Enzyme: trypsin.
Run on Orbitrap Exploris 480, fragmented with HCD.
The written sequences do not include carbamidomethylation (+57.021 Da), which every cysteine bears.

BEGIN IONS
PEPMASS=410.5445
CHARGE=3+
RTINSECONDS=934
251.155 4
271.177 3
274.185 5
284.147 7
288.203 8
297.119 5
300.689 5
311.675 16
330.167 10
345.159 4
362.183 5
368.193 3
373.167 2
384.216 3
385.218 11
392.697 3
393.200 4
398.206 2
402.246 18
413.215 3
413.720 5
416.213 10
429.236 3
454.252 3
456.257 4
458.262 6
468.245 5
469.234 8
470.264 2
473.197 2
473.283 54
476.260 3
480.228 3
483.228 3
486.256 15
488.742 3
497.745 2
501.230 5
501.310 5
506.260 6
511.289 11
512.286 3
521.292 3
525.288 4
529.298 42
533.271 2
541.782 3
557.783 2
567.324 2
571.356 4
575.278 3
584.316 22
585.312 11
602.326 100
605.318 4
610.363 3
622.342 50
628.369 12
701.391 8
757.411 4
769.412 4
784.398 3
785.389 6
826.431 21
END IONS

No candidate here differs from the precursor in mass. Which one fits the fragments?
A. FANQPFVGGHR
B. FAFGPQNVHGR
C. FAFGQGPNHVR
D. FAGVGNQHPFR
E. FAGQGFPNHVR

E = FAGQGFPNHVR. Per candidate, the matched b and y ions number 4 for A, 2 for B, 6 for C, 2 for D and 9 for E.

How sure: almost certain
Annotated peaks: 274.185 (y2); 311.675 (y5++); 413.720 (y7++); 469.234 (y8-NH3++); 497.745 (y9-NH3++); 506.260 (y9++); 525.288 (y4); 533.271 (y10-NH3++); 541.782 (y10++); 605.318 (y5-NH3); 622.342 (y5); 769.412 (y6); 826.431 (y7)